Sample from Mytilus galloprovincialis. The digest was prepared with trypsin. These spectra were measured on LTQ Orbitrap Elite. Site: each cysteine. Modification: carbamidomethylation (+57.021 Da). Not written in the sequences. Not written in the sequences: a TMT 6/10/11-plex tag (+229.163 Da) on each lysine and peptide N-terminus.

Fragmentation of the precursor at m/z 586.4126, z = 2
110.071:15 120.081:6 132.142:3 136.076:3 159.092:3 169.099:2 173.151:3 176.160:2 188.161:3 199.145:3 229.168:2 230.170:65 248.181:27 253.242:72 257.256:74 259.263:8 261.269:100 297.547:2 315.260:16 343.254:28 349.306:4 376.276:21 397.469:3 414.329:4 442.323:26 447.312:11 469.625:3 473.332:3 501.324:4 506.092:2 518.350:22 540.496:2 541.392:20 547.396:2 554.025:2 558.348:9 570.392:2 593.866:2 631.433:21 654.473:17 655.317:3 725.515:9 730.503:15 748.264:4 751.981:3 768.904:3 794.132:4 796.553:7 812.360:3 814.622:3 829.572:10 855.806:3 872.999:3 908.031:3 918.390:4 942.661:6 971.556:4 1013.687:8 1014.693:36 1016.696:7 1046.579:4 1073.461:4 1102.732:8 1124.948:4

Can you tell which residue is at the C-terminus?
K, lysine.

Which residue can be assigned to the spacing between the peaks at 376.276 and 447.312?
They sit 71.036 apart, and that matches alanine (A) (residue mass 71.037).

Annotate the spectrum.
376.276 -> y1, 447.312 -> y2, 518.350 -> y3, 631.433 -> y4, 730.503 -> y5, 829.572 -> y6, 343.254 -> b1, 442.323 -> b2, 541.392 -> b3, 654.473 -> b4, 725.515 -> b5, 796.553 -> b6, 501.324 -> y3-NH3, 315.260 -> a1, 414.329 -> a2, 230.170 -> tag ion

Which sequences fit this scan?
#1 LVVIAAK (confidence 0.99)

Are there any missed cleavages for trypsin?
Zero missed sites.

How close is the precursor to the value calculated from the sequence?
That is an error of +0.1 ppm, since the calculated m/z is 586.4126.

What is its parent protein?
RRM domain-containing protein (MGAL_10B037516, A0A8B6ER87), residues 603 to 609.